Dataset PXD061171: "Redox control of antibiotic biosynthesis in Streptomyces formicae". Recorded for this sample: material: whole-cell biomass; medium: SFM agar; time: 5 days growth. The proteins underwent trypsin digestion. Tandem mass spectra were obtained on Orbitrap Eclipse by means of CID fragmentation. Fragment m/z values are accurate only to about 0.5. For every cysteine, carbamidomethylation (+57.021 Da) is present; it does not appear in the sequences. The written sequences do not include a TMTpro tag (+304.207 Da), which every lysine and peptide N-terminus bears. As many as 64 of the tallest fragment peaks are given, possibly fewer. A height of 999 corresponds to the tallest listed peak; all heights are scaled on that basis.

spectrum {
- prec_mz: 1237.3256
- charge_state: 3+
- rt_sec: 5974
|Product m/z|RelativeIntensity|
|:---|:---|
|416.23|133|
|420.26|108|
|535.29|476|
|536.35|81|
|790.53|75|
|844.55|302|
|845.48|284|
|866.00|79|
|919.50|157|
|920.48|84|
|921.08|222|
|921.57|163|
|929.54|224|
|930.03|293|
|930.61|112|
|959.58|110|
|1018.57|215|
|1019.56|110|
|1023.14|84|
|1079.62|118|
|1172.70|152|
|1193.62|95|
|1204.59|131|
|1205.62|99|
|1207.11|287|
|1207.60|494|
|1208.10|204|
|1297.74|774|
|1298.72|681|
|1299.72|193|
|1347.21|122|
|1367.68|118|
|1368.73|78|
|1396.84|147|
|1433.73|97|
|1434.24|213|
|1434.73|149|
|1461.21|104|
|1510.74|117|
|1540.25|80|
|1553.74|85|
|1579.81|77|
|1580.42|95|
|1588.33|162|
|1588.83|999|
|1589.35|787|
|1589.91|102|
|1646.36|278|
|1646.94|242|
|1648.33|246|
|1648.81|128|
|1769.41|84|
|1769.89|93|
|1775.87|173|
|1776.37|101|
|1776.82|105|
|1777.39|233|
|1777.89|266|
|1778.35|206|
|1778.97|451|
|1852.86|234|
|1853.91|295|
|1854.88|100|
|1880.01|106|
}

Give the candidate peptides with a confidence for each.
* DDGVVEVWYGELADQKPQIDLVTDAVAR (99%)

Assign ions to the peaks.
ion	m/z
y4	416.23
y8	844.55
y9	959.58
y12	1297.74
y13^2+	866.00
y14^2+	930.03
y21^2+	1347.21
y23^2+	1461.21
y24^2+	1510.74
y26^2+	1588.83
y27^2+	1646.36
b1	420.26
b2	535.29
b5	790.53
b6	919.50
b7	1018.57
b8	1204.59
b9	1367.68
b11	1553.74
b14	1852.86
b16^2+	1207.60
b20^2+	1433.73
b22^2+	1540.25
b24^2+	1648.33
b12-H2O	1648.81
b2 13C	536.35
b6 13C	920.48
b7 13C	1019.56
b8 13C	1205.62
y12 13C	1298.72
b9 13C	1368.73
b14 13C	1853.91

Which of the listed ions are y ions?
y4, y8, y9, y12, y13, y14, y21, y23, y24, y26 and y27.

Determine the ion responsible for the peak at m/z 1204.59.
Peak m/z 1204.59 -> b8: the first 8 residues (DDGVVEVW), charge 1+.

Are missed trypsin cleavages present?
No, none.

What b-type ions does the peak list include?
b1, b2, b5, b6, b7, b8, b9, b11, b14, b16, b20, b22 and b24.